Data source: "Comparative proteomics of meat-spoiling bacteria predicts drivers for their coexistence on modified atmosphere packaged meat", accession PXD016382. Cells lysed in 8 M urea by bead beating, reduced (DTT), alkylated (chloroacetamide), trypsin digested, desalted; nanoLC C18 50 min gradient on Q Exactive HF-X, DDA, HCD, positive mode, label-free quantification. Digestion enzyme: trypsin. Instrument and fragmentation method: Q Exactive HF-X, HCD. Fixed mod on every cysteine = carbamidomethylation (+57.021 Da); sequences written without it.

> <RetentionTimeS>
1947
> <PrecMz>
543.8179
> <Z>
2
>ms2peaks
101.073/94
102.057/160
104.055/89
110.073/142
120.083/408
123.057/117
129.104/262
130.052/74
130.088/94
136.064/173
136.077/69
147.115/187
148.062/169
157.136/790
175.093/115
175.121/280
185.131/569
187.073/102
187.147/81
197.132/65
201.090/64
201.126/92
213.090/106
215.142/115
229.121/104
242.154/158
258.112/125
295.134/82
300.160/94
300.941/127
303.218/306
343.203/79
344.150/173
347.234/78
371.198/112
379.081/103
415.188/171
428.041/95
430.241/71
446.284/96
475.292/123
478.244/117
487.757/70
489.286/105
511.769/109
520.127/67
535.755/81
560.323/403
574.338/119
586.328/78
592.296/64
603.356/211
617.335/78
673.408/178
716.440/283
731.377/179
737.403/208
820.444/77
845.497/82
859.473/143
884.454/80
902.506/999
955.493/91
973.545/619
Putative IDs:
1) IAGEIQQTVK [0.99]
Backbone bonds with an ion: 8 of 9; Taxon: Carnobacterium maltaromaticum; Measured neutral mass: 1085.621 Da; Residues whose order the peaks leave open: T8-V9
Explained peaks: 101.073 imm. Q, 102.057 imm. E, 129.104 y1-18, 130.088 y1-17, 147.115 y1, 157.136 a2, 185.131 b2, 242.154 b3, 258.112 internal AGE, 300.160 internal GEI, 343.203 a4, 347.234 y3, 371.198 b4, 475.292 y4, 586.328 y5-17, 603.356 y5, 716.440 y6, 902.506 y8, 973.545 y9